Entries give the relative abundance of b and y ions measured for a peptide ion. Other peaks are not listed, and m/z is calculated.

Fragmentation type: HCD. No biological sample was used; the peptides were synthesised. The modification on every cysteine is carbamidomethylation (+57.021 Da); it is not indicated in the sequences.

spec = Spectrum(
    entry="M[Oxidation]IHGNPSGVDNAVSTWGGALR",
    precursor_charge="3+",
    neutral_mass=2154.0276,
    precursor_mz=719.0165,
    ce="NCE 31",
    peak_list=[(175.119, 103, "y1"), (261.127, 18, "b2"), (288.203, 44, "y2"), (330.185, 14, "y6²⁺"), (377.171, 16, "b7²⁺"), (398.186, 44, "b3"), (405.682, 36, "b8²⁺"), (416.262, 77, "y4"), (455.207, 77, "b4"), (455.216, 77, "b9²⁺"), (473.283, 362, "y5"), (512.729, 64, "b10²⁺"), (569.250, 185, "b5"), (569.751, 126, "b11²⁺"), (605.269, 532, "b12²⁺"), (659.362, 292, "y6"), (666.303, 14, "b6"), (698.320, 15, "b14²⁺"), (753.335, 74, "b7"), (760.410, 200, "y7"), (810.356, 195, "b8"), (847.442, 1000, "y8"), (909.425, 138, "b9"), (946.510, 363, "y9"), (1017.548, 54, "y10"), (1024.452, 101, "b10"), (1131.591, 39, "y11"), (1138.495, 40, "b11"), (1209.532, 95, "b12"), (1246.617, 46, "y12")]
)

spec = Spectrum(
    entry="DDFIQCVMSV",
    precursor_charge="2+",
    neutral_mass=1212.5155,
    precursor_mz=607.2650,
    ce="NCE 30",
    peak_list=[(118.086, 259, "y1"), (205.118, 1000, "y2"), (231.061, 148, "b2"), (336.159, 183, "y3"), (378.130, 572, "b3"), (435.227, 30, "y4"), (491.214, 209, "b4"), (595.258, 91, "y5"), (619.272, 92, "b5"), (723.316, 87, "y6"), (779.303, 168, "b6"), (878.371, 219, "b7"), (1009.412, 49, "b8")]
)

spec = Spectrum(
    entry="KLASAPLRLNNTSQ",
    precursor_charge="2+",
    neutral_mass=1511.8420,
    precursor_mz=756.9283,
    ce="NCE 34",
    peak_list=[(147.076, 1000, "y1"), (234.108, 182, "y2"), (242.186, 123, "b2"), (313.223, 144, "b3"), (471.293, 105, "b5"), (683.894, 97, "b13²⁺"), (692.881, 275, "y13²⁺"), (1042.564, 651, "y9"), (1113.601, 143, "y10"), (1200.633, 254, "y11"), (1271.670, 501, "y12"), (1384.754, 163, "y13")]
)

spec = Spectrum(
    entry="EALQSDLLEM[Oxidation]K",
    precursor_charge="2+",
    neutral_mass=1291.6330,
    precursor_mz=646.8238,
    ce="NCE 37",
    peak_list=[(147.113, 176, "y1"), (201.087, 1000, "b2"), (294.148, 796, "y2"), (314.171, 107, "b3"), (423.191, 329, "y3"), (442.230, 15, "b4"), (536.275, 340, "y4"), (644.289, 19, "b6"), (649.359, 226, "y5"), (764.386, 147, "y6"), (851.418, 502, "y7"), (979.477, 102, "y8"), (1092.561, 57, "y9")]
)

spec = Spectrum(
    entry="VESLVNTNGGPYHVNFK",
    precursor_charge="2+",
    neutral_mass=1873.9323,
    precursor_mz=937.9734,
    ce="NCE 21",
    peak_list=[(316.150, 247, "b3"), (408.224, 743, "y3"), (429.234, 417, "b4"), (507.293, 274, "y4"), (528.303, 348, "b5"), (674.326, 407, "y12²⁺"), (723.860, 374, "y13²⁺"), (780.402, 279, "y14²⁺"), (823.918, 773, "y15²⁺"), (864.921, 212, "b16²⁺"), (904.468, 400, "y7"), (961.489, 219, "y8"), (1018.510, 270, "y9"), (1132.553, 408, "y10"), (1233.601, 536, "y11"), (1347.644, 1000, "y12"), (1446.712, 336, "y13"), (1467.723, 438, "b14")]
)

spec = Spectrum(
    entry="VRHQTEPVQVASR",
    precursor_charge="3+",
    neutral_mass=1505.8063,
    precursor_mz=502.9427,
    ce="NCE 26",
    peak_list=[(175.119, 47, "y1"), (256.177, 29, "b2"), (261.151, 64, "b4²⁺"), (262.151, 52, "y2"), (280.661, 59, "y5²⁺"), (311.675, 228, "b5²⁺"), (333.188, 200, "y3"), (376.196, 1000, "b6²⁺"), (378.722, 839, "y7²⁺"), (393.236, 75, "b3"), (424.722, 582, "b7²⁺"), (432.257, 397, "y4"), (474.257, 368, "b8²⁺"), (521.294, 41, "b4"), (538.286, 315, "b9²⁺"), (560.315, 778, "y5"), (587.820, 85, "b10²⁺"), (622.342, 57, "b5"), (626.326, 40, "y11²⁺"), (659.383, 132, "y6"), (751.385, 547, "b6"), (756.436, 672, "y7"), (885.479, 33, "y8"), (947.506, 100, "b8")]
)

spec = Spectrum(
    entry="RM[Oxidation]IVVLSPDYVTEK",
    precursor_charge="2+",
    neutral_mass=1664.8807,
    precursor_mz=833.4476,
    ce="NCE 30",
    peak_list=[(147.113, 555, "y1"), (276.155, 459, "y2"), (377.203, 1000, "y3"), (476.271, 146, "y4"), (514.284, 126, "b9²⁺"), (639.335, 460, "y5"), (728.449, 408, "b6"), (815.481, 650, "b7"), (851.415, 289, "y7"), (938.447, 150, "y8"), (1027.560, 809, "b9"), (1190.624, 158, "b10"), (1289.692, 365, "b11"), (1390.740, 104, "b12")]
)

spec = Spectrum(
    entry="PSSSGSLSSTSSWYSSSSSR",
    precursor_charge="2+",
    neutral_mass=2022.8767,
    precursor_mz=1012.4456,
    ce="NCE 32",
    peak_list=[(175.119, 217, "y1"), (185.092, 215, "b2"), (349.183, 115, "y3"), (359.156, 89, "b4"), (436.215, 116, "y4"), (503.210, 150, "b6"), (523.247, 171, "y5"), (610.279, 445, "y6"), (616.294, 152, "b7"), (703.326, 98, "b8"), (773.342, 477, "y7"), (959.422, 224, "y8"), (1046.454, 364, "y9"), (1133.486, 384, "y10"), (1234.533, 355, "y11"), (1321.566, 711, "y12"), (1408.598, 1000, "y13"), (1521.682, 252, "y14"), (1608.714, 175, "y15"), (1665.735, 264, "y16")]
)

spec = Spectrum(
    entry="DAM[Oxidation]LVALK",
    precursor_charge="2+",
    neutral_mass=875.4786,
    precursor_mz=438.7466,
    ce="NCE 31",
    peak_list=[(147.113, 618, "y1"), (187.071, 440, "b2"), (260.197, 390, "y2"), (331.234, 765, "y3"), (334.107, 622, "b3"), (345.715, 165, "y6²⁺"), (381.233, 111, "y7²⁺"), (430.302, 654, "y4"), (447.191, 137, "b4"), (543.386, 1000, "y5"), (546.259, 33, "b5"), (690.422, 637, "y6")]
)

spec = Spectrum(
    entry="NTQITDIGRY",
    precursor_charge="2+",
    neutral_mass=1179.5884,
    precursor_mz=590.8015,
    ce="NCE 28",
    peak_list=[(182.081, 36, "y1"), (216.098, 278, "b2"), (312.161, 3, "y5²⁺"), (338.182, 27, "y2"), (344.156, 350, "b3"), (362.685, 30, "y6²⁺"), (395.204, 326, "y3"), (419.227, 3, "y7²⁺"), (457.241, 121, "b4"), (483.256, 42, "y8²⁺"), (500.265, 14, "b9²⁺"), (508.288, 406, "y4"), (533.780, 36, "y9²⁺"), (558.288, 21, "b5"), (623.315, 276, "y5"), (673.315, 14, "b6"), (724.362, 1000, "y6"), (786.399, 6, "b7"), (837.446, 677, "y7"), (965.505, 338, "y8"), (999.522, 6, "b9"), (1066.553, 9, "y9")]
)